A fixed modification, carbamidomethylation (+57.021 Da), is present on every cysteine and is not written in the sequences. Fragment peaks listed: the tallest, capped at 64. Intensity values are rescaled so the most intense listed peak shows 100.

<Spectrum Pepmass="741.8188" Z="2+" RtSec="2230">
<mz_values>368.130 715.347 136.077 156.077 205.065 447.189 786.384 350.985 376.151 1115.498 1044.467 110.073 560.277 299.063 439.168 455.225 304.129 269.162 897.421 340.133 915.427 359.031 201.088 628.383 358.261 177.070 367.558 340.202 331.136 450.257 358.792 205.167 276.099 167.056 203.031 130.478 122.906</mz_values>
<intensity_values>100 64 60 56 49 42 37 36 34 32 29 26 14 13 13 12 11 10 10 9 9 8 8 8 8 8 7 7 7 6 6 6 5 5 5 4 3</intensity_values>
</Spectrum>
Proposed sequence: M(+15.99)GYAEEAPYDAIH
Chance of being right: 0.99
Other contenders: n/a
Mods: oxidation on M1; Bonds covered: 10 of 12; Protein: Protein-L-isoaspartate(D-aspartate) O-methyltransferase (PCMT1, P22061); Location: 145-157; Taxon: Homo sapiens; Measured neutral mass: 1481.623 Da; Order not fixed by the main ion series: M1-G2, P8-Y9
Peaks accounted for: 368.130 b3, 715.347 y6, 136.077 imm. Y, 156.077 y1, 205.065 b2, 447.189 APYD internal, 786.384 y7, 376.151 PYD internal, 1115.498 y10, 1044.467 y9, 110.073 imm. H, 560.277 PYDAI internal, 439.168 b4, 455.225 y4, 304.129 b3-64, 269.162 y2, 897.421 y8-18, 340.133 a3, 915.427 y8, 201.088 AE internal, 177.070 a2, 340.202 y3

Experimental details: The sample under study is from Homo sapiens. Fragmentation method: HCD.